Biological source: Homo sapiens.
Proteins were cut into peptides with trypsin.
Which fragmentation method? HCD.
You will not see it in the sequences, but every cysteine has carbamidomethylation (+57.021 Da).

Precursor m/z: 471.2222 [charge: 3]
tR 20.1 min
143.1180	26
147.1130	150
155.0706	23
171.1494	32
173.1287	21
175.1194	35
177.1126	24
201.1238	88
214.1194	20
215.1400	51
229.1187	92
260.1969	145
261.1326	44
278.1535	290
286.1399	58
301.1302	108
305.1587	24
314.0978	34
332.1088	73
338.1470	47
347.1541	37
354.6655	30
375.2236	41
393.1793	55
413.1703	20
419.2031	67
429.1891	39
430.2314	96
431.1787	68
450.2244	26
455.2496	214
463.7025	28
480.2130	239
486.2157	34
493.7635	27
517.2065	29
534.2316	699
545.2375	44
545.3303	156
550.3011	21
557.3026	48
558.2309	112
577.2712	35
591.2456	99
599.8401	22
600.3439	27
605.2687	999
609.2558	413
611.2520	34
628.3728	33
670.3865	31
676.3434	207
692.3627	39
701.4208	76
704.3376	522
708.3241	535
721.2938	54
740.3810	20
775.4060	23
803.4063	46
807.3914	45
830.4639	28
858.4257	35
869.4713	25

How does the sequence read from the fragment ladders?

A precursor at m/z 471.2222 with charge 3+ means a neutral mass of 1410.645 Da.

y ladder as read from the C-terminus, with water plus a proton (19.018) as the base:
y1 147.1130: +128.0952 = K
y2 278.1535: +131.0405 = M
y3 393.1793: +115.0258 = D
y4 480.2130: +87.0337 = S
y5 609.2558: +129.0428 = possibly E
y6 708.3241: +99.0683 = V
y7 807.3914: +99.0673 = V
From: last y ion; to: whole peptide (MH+); difference: 604.26 = an open gap

From the N-terminus, the b series, with one proton (1.007) as its origin:
b 419.2031: +418.1958 = an open gap
b 534.2316: +115.0285 = D
b 605.2687: +71.0371 = A
b 704.3376: +99.0689 = V
b 803.4063: +99.0687 = V

What the steps support is [418.1958]DAVV[129.0428]SDMK; they leave the rest open.

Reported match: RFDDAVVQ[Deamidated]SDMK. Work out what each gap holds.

RFD weighs 418.196, for the gap of 418.1958.
Q[Deamidated] weighs 129.043, for the gap of 129.0428.
Whole peptide: calculated 1410.645 Da, measured 1410.645.

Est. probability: 99%
Peaks accounted for:
mz,ion
147.1130,y1
278.1535,y2
393.1793,y3
480.2130,y4
609.2558,y5
708.3241,y6
354.6655,y6(2+)
807.3914,y7
419.2031,b3
534.2316,b4
605.2687,b5
704.3376,b6
803.4063,b7
591.2456,y5-H2O
517.2065,b4-NH3
577.2712,a5
676.3434,a6
775.4060,a7
201.1238,VQ[Deamidated]-CO internal
229.1187,VQ[Deamidated] internal
286.1399,DAV internal
314.0978,Q[Deamidated]SD-H2O internal
332.1088,Q[Deamidated]SD internal
431.1787,VQ[Deamidated]SD internal